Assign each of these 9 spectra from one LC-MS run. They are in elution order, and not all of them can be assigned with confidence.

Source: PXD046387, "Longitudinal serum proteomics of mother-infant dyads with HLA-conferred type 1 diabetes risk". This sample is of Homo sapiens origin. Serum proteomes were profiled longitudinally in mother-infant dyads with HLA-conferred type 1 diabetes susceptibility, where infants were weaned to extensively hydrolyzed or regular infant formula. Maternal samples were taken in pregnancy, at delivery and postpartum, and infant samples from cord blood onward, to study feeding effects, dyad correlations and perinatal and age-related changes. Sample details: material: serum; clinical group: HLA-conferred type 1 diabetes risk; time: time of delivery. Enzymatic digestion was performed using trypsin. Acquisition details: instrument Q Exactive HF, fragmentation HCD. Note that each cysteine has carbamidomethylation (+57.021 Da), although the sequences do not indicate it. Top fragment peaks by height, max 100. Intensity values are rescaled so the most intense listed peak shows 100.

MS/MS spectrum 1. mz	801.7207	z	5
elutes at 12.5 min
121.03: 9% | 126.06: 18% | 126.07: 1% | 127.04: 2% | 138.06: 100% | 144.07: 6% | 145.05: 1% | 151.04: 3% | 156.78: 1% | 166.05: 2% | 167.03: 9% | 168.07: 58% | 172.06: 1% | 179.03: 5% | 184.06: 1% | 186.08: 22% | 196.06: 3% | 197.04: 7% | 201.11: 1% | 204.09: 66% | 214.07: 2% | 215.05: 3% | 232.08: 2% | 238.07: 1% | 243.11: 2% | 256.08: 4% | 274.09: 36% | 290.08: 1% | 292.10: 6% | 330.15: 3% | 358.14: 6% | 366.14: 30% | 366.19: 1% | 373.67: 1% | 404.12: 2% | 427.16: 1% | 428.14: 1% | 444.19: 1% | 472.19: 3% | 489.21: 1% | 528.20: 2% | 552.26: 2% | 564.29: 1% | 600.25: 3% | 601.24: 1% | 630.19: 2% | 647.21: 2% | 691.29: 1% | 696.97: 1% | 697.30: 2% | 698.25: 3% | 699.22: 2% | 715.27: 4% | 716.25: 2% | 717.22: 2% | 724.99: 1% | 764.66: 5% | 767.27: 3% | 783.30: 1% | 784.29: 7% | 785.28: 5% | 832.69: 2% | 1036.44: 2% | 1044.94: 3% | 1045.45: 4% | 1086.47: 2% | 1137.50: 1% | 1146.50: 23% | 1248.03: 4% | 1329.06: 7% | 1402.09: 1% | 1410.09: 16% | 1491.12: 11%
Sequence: RHEEGHM(ox)LNCTCFGQGR carrying about 1899 Da of N-glycan of unsettled composition, taking the precursor as the M+1 isotope peak
P(correct): 0.90
Assignments: 564.29 y5 | 552.26 b4 | 373.67 b6^2 | 691.29 b11^2 | 138.06 oxonium HexNAc fragment | 144.07 oxonium HexNAc fragment | 168.07 oxonium HexNAc-2H2O | 186.08 oxonium HexNAc-H2O | 204.09 oxonium HexNAc | 366.14 oxonium HexHexNAc | 528.20 oxonium Hex2HexNAc | 600.25 Y5^5 | 1329.06 Y2+Fuc^2 | 243.11 int GQG | 489.21 int LNCT

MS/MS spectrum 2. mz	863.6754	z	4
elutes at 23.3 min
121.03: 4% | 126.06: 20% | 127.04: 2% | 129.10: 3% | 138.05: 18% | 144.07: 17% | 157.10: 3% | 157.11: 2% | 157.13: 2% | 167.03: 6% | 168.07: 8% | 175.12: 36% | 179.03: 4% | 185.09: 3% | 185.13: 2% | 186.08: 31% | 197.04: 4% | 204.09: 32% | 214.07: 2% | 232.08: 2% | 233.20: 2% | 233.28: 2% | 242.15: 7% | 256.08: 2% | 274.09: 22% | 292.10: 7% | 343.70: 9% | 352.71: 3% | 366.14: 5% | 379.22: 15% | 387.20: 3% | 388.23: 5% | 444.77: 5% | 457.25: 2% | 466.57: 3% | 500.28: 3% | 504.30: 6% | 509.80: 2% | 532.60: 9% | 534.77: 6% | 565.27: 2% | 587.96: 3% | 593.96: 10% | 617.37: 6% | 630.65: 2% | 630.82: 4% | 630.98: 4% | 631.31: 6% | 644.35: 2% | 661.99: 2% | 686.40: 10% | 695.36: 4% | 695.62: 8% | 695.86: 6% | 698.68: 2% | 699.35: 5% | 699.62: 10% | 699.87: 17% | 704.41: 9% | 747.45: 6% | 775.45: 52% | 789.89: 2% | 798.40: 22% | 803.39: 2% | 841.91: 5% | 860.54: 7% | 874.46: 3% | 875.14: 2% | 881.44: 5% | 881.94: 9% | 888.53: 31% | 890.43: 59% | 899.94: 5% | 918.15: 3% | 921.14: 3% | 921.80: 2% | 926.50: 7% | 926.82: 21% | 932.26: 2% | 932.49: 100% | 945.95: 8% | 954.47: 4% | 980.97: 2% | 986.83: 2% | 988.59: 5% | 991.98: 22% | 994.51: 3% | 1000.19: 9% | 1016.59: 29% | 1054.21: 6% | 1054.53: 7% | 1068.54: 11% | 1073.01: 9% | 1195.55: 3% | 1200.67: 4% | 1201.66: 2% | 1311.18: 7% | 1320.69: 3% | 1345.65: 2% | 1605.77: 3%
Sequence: RTFVLSALQPSPTHSSSNTQRLPDR and O-linked sugar of composition HexNAc1Hex1NeuAc1 (+656.228 Da), position not fixed by the fragments
P(correct): 0.90
Assignments: 175.12 y1 | 387.20 y3 | 500.28 y4 | 630.82 y11^2 | 699.35 y12^2 | 466.57 y12^3 | 798.40 y14^2 | 532.60 y14^3 | 841.91 y15^2 | 890.43 y16^2 | 593.96 y16^3 | 954.47 y17^2 | 504.30 b4 | 617.37 b5 | 704.41 b6 | 352.71 b6^2 | 775.45 b7 | 388.23 b7^2 | 888.53 b8 | 444.77 b8^2 | 1016.59 b9 | 1200.67 b11 | 1311.18 b24^2 | 874.46 b24^3 | 157.11 y1-H2O | 881.44 y16-H2O^2 | 881.94 y16-NH3^2 | 945.95 y17-NH3^2 | 686.40 b6-H2O | 343.70 b6-H2O^2 | 379.22 b7-H2O^2 | 747.45 a7 | 988.59 a9 | 138.05 oxonium HexNAc fragment | 144.07 oxonium HexNAc fragment | 168.07 oxonium HexNAc-2H2O | 186.08 oxonium HexNAc-H2O | 204.09 oxonium HexNAc | 274.09 oxonium NeuAc-H2O | 292.10 oxonium NeuAc | 366.14 oxonium HexHexNAc | 699.62 Y0^4 | 932.49 Y0^3 | 1000.19 Y1^3 | 157.10 int PS-CO | 157.13 int AL-CO | 185.09 int PS | 185.13 int AL | 242.15 int LQ | 699.87 Y0^4 isotope

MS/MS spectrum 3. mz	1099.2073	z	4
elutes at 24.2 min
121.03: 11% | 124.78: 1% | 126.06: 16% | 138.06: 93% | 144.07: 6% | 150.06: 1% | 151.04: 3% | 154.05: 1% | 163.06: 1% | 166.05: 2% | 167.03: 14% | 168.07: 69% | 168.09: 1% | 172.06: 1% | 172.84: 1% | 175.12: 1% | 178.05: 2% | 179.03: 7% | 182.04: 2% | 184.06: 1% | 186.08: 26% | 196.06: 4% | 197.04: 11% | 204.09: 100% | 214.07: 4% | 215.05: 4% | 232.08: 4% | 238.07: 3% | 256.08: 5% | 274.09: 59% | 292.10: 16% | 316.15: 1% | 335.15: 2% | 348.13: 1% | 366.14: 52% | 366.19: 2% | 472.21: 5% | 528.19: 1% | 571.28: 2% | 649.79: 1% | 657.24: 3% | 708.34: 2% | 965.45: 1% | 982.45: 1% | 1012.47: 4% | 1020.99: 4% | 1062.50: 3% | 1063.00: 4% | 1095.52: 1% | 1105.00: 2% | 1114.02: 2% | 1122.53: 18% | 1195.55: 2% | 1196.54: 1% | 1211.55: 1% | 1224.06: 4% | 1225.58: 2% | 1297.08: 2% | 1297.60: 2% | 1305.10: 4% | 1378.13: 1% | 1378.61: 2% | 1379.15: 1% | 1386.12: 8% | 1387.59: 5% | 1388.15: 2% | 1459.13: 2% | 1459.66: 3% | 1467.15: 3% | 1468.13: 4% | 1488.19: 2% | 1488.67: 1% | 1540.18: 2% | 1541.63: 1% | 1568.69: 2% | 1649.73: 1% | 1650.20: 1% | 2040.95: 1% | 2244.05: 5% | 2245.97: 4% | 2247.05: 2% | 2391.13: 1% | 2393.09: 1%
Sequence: LSDLSIN(HexNAc4Hex5Fuc1NeuAc2)STECLHVHCR picked at isotope +2
P(correct): 0.90
Mods: an N-glycan of composition HexNAc4Hex5Fuc1NeuAc2 on N7; Monoisotopic mass: 4390.7820 Da; Residues the ladder does not order: L1-D3, L4-N7, T9-L12
Assignments: 175.12 y1 | 335.15 y2 | 472.21 y3 | 571.28 y4 | 708.34 y5 | 1211.55 y9 | 649.79 y10^2 | 316.15 b3 | 138.06 oxonium HexNAc fragment | 144.07 oxonium HexNAc fragment | 168.07 oxonium HexNAc-2H2O | 186.08 oxonium HexNAc-H2O | 204.09 oxonium HexNAc | 274.09 oxonium NeuAc-H2O | 292.10 oxonium NeuAc | 366.14 oxonium HexHexNAc | 528.19 oxonium Hex2HexNAc | 657.24 oxonium HexHexNAcNeuAc | 1020.99 Y0^2 | 1122.53 Y1^2 | 1195.55 Y1+Fuc^2 | 1224.06 Y2^2 | 1305.10 Y3^2 | 1386.12 Y4^2 | 1467.15 Y5^2 | 2040.95 Y0 | 2244.05 Y1

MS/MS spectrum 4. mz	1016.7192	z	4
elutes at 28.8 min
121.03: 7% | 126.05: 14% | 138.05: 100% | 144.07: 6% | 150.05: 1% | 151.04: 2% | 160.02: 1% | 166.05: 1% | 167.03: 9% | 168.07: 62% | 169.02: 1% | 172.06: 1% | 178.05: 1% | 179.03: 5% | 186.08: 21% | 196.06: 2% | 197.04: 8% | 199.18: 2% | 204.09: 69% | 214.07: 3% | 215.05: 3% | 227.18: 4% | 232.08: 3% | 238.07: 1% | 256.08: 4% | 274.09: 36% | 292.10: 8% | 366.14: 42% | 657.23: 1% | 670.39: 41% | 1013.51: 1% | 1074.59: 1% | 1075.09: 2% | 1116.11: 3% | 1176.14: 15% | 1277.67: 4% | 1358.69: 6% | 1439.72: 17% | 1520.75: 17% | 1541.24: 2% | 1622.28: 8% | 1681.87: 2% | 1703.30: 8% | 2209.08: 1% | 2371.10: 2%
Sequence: none found

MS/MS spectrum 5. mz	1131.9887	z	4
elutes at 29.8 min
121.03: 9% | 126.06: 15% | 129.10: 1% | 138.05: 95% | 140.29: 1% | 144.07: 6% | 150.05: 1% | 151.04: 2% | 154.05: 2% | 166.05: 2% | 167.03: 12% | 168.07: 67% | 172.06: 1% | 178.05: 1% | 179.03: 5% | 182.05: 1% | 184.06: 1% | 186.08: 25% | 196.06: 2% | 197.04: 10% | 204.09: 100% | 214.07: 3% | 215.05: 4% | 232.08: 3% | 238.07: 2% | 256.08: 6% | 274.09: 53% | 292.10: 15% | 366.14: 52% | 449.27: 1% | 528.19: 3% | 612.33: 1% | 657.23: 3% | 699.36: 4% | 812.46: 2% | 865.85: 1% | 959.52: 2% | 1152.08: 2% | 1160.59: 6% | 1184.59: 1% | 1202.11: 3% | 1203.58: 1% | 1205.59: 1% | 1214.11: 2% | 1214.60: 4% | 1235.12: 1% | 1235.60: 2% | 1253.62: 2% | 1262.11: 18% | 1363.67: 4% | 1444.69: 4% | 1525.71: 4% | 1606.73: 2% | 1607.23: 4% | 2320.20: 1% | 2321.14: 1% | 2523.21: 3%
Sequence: FSYSKN(HexNAc4Hex5NeuAc2)ETYQLFLSYSSKK
P(correct): 0.90
Mods: an N-glycan of composition HexNAc4Hex5NeuAc2 on N6; Monoisotopic mass: 4523.9148 Da; Mass error: +2.4 ppm; Residues the ladder does not order: F1-L11, S16-K19
Assignments: 449.27 y4 | 612.33 y5 | 699.36 y6 | 812.46 y7 | 959.52 y8 | 129.10 y1-H2O | 138.05 oxonium HexNAc fragment | 144.07 oxonium HexNAc fragment | 168.07 oxonium HexNAc-2H2O | 186.08 oxonium HexNAc-H2O | 204.09 oxonium HexNAc | 274.09 oxonium NeuAc-H2O | 292.10 oxonium NeuAc | 366.14 oxonium HexHexNAc | 528.19 oxonium Hex2HexNAc | 657.23 oxonium HexHexNAcNeuAc | 1160.59 Y0^2 | 1262.11 Y1^2 | 1363.67 Y2^2 | 1444.69 Y3^2 | 1525.71 Y4^2 | 1606.73 Y5^2 | 2523.21 Y1 | 1607.23 Y5^2 isotope

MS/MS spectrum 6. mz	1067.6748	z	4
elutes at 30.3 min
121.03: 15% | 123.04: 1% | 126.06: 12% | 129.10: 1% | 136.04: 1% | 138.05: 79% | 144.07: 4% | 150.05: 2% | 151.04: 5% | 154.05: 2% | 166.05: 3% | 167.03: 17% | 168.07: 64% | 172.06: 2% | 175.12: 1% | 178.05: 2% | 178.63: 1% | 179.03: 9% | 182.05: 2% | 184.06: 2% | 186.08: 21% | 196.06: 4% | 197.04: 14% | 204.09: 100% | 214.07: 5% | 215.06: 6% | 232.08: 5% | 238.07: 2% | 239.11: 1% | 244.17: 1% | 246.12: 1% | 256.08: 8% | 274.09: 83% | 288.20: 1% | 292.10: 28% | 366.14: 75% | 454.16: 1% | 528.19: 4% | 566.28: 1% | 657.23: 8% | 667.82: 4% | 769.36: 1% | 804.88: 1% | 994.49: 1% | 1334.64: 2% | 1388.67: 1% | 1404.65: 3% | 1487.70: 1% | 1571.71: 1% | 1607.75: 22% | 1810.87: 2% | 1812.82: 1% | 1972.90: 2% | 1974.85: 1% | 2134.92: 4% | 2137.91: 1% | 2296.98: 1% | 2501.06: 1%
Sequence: SWPAVGN(HexNAc5Hex6NeuAc3)CSSALR picked at isotope +2
P(correct): 0.90
Mods: an N-glycan of composition HexNAc5Hex6NeuAc3 on N7; Monoisotopic mass: 4264.6616 Da; Residues the ladder does not order: S1-W2, P3-A11
Assignments: 175.12 y1 | 288.20 y2 | 566.28 y11^2 | 246.12 a2 | 138.05 oxonium HexNAc fragment | 144.07 oxonium HexNAc fragment | 168.07 oxonium HexNAc-2H2O | 186.08 oxonium HexNAc-H2O | 204.09 oxonium HexNAc | 274.09 oxonium NeuAc-H2O | 292.10 oxonium NeuAc | 366.14 oxonium HexHexNAc | 528.19 oxonium Hex2HexNAc | 657.23 oxonium HexHexNAcNeuAc | 1404.65 Y0 | 1607.75 Y1 | 1972.90 Y3 | 2134.92 Y4 | 2296.98 Y5

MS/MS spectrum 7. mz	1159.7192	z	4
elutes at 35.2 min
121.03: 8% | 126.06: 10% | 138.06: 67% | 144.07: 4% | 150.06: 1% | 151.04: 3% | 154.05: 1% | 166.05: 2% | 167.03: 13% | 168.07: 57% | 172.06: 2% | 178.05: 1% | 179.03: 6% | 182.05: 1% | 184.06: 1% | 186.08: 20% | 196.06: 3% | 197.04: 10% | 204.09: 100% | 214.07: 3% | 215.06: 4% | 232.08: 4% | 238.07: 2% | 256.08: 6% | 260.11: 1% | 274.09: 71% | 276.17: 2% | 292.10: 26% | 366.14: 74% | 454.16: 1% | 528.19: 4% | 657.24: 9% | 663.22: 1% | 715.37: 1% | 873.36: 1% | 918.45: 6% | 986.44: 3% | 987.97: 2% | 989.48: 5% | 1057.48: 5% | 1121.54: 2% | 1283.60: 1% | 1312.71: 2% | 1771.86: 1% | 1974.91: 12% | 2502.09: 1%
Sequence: VCQDCPLLAPLNDTR carrying about 2864 Da of N-glycan of unsettled composition
P(correct): 0.90
Assignments: 276.17 y2 | 715.37 y6 | 260.11 b2 | 663.22 b5 | 873.36 b7 | 986.44 b8 | 1057.48 b9 | 138.06 oxonium HexNAc fragment | 144.07 oxonium HexNAc fragment | 168.07 oxonium HexNAc-2H2O | 186.08 oxonium HexNAc-H2O | 204.09 oxonium HexNAc | 366.14 oxonium HexHexNAc | 528.19 oxonium Hex2HexNAc | 987.97 Y1^2 | 1771.86 Y0

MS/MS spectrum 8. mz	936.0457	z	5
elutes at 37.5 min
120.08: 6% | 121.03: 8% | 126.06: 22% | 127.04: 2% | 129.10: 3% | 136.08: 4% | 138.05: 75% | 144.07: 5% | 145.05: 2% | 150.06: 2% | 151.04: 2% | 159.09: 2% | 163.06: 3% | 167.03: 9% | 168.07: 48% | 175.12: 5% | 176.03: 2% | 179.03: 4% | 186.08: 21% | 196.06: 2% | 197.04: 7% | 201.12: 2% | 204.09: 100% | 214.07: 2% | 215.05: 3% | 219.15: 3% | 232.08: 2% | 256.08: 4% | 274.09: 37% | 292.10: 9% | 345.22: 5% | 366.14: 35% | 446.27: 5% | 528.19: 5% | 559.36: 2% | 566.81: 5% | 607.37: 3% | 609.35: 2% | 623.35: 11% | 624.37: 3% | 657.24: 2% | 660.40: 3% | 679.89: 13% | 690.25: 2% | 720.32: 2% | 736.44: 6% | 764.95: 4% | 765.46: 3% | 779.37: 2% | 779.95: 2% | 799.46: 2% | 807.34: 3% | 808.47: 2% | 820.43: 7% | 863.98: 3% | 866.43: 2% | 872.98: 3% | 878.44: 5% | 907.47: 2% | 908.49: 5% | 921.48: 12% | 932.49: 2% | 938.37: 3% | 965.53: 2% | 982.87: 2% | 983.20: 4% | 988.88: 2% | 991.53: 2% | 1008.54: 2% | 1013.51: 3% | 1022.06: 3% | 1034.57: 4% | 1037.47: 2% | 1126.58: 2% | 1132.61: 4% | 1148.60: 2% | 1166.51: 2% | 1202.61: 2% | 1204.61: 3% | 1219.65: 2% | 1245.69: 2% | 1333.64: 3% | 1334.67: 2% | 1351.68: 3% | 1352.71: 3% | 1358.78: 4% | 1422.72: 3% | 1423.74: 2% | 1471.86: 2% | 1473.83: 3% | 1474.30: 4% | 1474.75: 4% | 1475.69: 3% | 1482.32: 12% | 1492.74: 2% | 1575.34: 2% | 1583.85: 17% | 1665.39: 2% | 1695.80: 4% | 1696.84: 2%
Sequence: LSLHRPALEDLLLGSEAN(HexNAc3Hex5NeuAc1)LTCTLTGLR picked at isotope +2
P(correct): 0.90
Mods: an N-glycan of composition HexNAc3Hex5NeuAc1 on N18; Monoisotopic mass: 4673.1886 Da; Residues the ladder does not order: L1-S2, L3-R5, P6-D10, G25-L26
Assignments: 175.12 y1 | 345.22 y3 | 446.27 y4 | 559.36 y5 | 660.40 y6 | 820.43 y7 | 921.48 y8 | 1034.57 y9 | 1148.60 y10 | 1219.65 y11 | 1492.74 y14 | 201.12 b2 | 607.37 b5 | 1132.61 b10 | 566.81 b10^2 | 1245.69 b11 | 623.35 b11^2 | 1358.78 b12 | 679.89 b12^2 | 1471.86 b13 | 736.44 b13^2 | 764.95 b14^2 | 808.47 b15^2 | 872.98 b16^2 | 908.49 b17^2 | 965.53 b18^2 | 1022.06 b19^2 | 1202.61 y11-NH3 | 1474.75 y14-H2O | 799.46 b15-H2O^2 | 863.98 b16-H2O^2 | 138.05 oxonium HexNAc fragment | 144.07 oxonium HexNAc fragment | 168.07 oxonium HexNAc-2H2O | 186.08 oxonium HexNAc-H2O | 204.09 oxonium HexNAc | 274.09 oxonium NeuAc-H2O | 292.10 oxonium NeuAc | 366.14 oxonium HexHexNAc | 528.19 oxonium Hex2HexNAc | 657.24 oxonium HexHexNAcNeuAc | 1482.32 Y0^2 | 1583.85 Y1^2

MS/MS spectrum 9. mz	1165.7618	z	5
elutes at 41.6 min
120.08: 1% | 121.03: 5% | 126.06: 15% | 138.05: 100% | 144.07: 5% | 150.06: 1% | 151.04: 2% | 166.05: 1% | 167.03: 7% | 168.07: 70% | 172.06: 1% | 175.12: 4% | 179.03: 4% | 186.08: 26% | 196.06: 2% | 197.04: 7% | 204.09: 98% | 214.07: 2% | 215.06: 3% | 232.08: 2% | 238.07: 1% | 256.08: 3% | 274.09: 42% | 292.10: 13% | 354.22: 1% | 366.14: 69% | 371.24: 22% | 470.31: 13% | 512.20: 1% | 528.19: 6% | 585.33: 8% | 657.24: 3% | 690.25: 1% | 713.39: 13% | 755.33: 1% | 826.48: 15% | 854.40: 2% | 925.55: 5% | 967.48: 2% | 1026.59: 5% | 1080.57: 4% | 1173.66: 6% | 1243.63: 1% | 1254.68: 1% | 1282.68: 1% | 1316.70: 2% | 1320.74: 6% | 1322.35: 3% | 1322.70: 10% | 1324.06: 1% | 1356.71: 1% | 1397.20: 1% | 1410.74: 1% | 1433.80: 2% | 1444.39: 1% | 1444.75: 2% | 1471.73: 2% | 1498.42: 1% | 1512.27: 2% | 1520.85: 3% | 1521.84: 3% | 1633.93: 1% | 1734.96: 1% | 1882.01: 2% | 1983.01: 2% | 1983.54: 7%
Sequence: TEVSSNHVLIYLDKVSNQTLSLFFTVLQDVPVR with an N-glycan of about 2061 Da, composition not settled, taking the precursor as the M+2 isotope peak
P(correct): 0.90
Assignments: 175.12 y1 | 371.24 y3 | 470.31 y4 | 585.33 y5 | 713.39 y6 | 826.48 y7 | 925.55 y8 | 1026.59 y9 | 1173.66 y10 | 1320.74 y11 | 1433.80 y12 | 1520.85 y13 | 1633.93 y14 | 1734.96 y15 | 755.33 b7 | 854.40 b8 | 967.48 b9 | 1080.57 b10 | 1243.63 b11 | 1356.71 b12 | 1471.73 b13 | 354.22 y3-NH3 | 1410.74 b25-NH3^2 | 138.05 oxonium HexNAc fragment | 144.07 oxonium HexNAc fragment | 168.07 oxonium HexNAc-2H2O | 186.08 oxonium HexNAc-H2O | 204.09 oxonium HexNAc | 366.14 oxonium HexHexNAc | 512.20 oxonium HexHexNAcFuc | 528.19 oxonium Hex2HexNAc | 1254.68 Y0^3 | 1322.35 Y1^3 | 1983.01 Y1^2 | 120.08 immonium F